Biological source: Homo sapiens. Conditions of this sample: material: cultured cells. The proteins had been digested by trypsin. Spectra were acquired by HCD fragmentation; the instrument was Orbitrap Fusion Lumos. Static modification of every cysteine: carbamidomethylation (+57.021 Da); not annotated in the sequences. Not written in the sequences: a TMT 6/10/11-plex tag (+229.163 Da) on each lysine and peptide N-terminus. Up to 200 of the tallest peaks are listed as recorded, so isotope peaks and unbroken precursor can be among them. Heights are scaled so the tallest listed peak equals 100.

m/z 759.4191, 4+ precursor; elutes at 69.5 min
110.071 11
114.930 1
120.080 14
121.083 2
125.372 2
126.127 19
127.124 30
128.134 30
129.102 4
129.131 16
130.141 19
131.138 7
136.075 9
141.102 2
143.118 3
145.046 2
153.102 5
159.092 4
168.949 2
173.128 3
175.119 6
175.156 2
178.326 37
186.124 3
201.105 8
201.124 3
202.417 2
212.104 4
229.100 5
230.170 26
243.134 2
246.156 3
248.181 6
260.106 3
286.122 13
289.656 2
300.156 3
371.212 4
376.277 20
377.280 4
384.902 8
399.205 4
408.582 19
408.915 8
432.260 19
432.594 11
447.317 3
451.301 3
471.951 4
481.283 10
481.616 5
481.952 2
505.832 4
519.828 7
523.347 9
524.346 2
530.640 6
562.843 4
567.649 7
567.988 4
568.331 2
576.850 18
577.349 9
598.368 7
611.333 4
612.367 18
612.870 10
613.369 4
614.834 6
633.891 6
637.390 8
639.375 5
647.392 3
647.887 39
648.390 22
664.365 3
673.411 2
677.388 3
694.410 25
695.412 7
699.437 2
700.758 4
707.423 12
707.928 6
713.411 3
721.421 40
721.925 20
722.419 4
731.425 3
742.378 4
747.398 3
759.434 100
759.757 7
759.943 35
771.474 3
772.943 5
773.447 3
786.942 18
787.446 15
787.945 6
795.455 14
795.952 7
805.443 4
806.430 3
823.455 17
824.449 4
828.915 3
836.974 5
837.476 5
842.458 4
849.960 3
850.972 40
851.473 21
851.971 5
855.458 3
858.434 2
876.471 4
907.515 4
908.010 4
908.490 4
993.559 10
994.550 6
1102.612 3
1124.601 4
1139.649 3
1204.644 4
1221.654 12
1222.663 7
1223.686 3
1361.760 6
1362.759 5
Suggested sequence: SKLNHNAAFMQIPMGLEGNFK (0.99)
Formula: C128[13C]12H223N32[15N]3O35S2; Theoretical neutral mass: 3033.6501 Da; Error: -0.9 ppm; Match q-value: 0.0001; Source protein: Elongation factor G, mitochondrial (GFM1, Q96RP9); Species: Homo sapiens; Observed mass: 3033.647 Da
Peak labels: 376.28 is y1 +K, 523.35 is y2 +F, 637.39 is y3 +N, 694.41 is y4 +G, 823.46 is y5 +E, 993.56 is y7 +GL, 1124.60 is y8 +M, 1221.65 is y9 +P, 611.33 is y9(2+), 451.30 is b4(2+), 519.83 is b5(2+) +H, 576.85 is b6(2+) +N, 384.90 is b6(3+), 612.37 is b7(2+) +A, 408.58 is b7(3+), 647.89 is b8(2+) +A, 432.26 is b8(3+), 721.42 is b9(2+) +F, 481.28 is b9(3+), 786.94 is b10(2+) +M, 850.97 is b11(2+) +Q, 567.65 is b11(3+), 907.52 is b12(2+) +I, 677.39 is y4-NH3, 805.44 is y5-H2O, 806.43 is y5-NH3, 568.33 is b6-NH3(2+), 639.38 is b8-NH3(2+), 842.46 is b11-NH3(2+), 201.11 is internal PM-CO, 229.10 is internal PM, 243.13 is internal LE, 260.11 is internal MQ, 286.12 is internal PMG, 300.16 is internal GLE, 399.21 is internal IPMG, 110.07 is immonium H, 120.08 is immonium F, 230.17 is tag ion, 126.13 is tag reporter, 127.12 is tag reporter, 128.13 is tag reporter, 129.13 is tag reporter, 130.14 is tag reporter, 131.14 is tag reporter, 121.08 is immonium F 13C, 377.28 is y1 13C, 408.92 is b7(3+) 13C, 432.59 is b8(3+) 13C, 481.62 is b9(3+) 13C, 481.95 is b9(3+) 13C2, 524.35 is y2 13C, 567.99 is b11(3+) 13C, 577.35 is b6(2+) 13C, 612.87 is b7(2+) 13C, 613.37 is b7(2+) 13C2, 648.39 is b8(2+) 13C, 695.41 is y4 13C, 721.93 is b9(2+) 13C, 787.45 is b10(2+) 13C, 787.95 is b10(2+) 13C2, 851.47 is b11(2+) 13C, 851.97 is b11(2+) 13C2, 908.01 is b12(2+) 13C, 1222.66 is y9 13C